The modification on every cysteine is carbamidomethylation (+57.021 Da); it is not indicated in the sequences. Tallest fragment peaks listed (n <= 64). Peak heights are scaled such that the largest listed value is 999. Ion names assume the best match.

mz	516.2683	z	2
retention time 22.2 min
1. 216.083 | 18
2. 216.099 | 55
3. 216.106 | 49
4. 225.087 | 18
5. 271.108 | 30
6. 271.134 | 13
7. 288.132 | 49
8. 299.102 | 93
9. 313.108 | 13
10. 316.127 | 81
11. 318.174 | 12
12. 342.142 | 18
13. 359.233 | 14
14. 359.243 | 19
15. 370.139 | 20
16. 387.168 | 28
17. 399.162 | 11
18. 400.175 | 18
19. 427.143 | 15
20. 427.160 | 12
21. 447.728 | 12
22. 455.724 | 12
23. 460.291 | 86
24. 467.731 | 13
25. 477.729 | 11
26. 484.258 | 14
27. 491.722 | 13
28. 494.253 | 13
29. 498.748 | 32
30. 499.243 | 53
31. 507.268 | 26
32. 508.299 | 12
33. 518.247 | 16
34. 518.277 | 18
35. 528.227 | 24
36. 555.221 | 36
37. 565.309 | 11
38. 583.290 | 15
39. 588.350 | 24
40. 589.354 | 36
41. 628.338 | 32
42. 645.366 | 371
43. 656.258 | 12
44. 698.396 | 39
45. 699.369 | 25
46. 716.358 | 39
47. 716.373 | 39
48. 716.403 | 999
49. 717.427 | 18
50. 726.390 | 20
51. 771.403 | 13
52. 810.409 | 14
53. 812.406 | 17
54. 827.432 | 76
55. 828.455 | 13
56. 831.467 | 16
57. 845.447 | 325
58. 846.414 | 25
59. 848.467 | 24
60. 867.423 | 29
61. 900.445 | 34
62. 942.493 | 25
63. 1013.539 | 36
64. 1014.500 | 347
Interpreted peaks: y7+ (716.403), y6+ (645.366), y8+ (845.447), y4+ (460.291), b2+ (316.127), y8-H2O+ (827.432), a2+ (288.132), y7-H2O+ (698.396), b5-NH3+ (555.221), y6-NH3+ (628.338), b3+ (387.168), p-H2O++ (507.268), y7-NH3+ (699.369), y5+ (588.350), y3+ (359.243), b6-NH3+ (656.258)
Best candidate: WEAGQTLAR
Chance of being right: 99%
Alternative assignments: none in contention
Precursor mass error: +2.4 ppm; Bond coverage: 6 of 8; Source protein: Aminopeptidase N (pepN, P37893); Organism: Caulobacter vibrioides; Stretches of unproven order: L7-R9

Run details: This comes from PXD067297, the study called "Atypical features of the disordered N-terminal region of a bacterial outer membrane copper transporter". Species of origin: Caulobacter vibrioides NA1000. Recorded for this sample: strain: NA1000; medium: PYE. Cleavage enzyme: trypsin. Instrument for these spectra: timsTOF Pro.